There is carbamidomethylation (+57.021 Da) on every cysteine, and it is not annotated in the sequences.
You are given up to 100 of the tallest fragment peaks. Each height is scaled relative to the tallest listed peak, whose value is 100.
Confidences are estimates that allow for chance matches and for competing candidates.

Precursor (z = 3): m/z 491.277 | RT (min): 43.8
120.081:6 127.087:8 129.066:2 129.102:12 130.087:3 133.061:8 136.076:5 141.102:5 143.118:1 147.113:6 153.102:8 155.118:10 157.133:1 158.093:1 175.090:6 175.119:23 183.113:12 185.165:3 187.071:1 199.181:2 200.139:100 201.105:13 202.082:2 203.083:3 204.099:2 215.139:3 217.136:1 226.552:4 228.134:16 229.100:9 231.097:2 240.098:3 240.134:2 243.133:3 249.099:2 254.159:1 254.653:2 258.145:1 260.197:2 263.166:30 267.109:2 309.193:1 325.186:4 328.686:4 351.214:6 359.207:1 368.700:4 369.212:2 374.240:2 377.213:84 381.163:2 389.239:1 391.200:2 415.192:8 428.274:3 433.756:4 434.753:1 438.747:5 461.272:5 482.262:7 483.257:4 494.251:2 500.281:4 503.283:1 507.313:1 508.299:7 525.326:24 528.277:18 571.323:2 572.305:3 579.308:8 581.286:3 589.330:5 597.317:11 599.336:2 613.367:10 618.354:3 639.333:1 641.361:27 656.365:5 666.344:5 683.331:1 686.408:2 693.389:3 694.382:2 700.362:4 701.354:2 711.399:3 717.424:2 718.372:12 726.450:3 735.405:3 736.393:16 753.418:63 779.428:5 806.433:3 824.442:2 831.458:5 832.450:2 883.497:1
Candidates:
  REELLIEQSNLK - high
PTMs: none; Elemental formula: C63H110N18O22; Protein match: Transcription termination factor Rho (rho, H9UBJ4); Position in protein: 367-378; Taxon: Fervidobacterium pennivorans; Residues the ladder does not order: R1-E3
Peaks accounted for: 129.102 y1-18 | 130.087 y1-17 | 147.113 y1 | 260.197 y2 | 369.212 b6-17^2 | 374.240 y3 | 415.192 b3 | 461.272 y4 | 500.281 a4 | 528.277 b4 | 571.323 y5-18 | 572.305 y5-17 | 589.330 y5 | 613.367 a5 | 641.361 b5 | 700.362 y6-18 | 718.372 y6 | 831.458 y7

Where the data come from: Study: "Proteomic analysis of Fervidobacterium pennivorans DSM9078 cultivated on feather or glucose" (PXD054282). Source species: Fervidobacterium pennivorans DSM 9078. The sample: strain: DSM 9078; genome: CP003260. The proteins had been digested by trypsin. For these measurements the instrument was Orbitrap Exploris 480.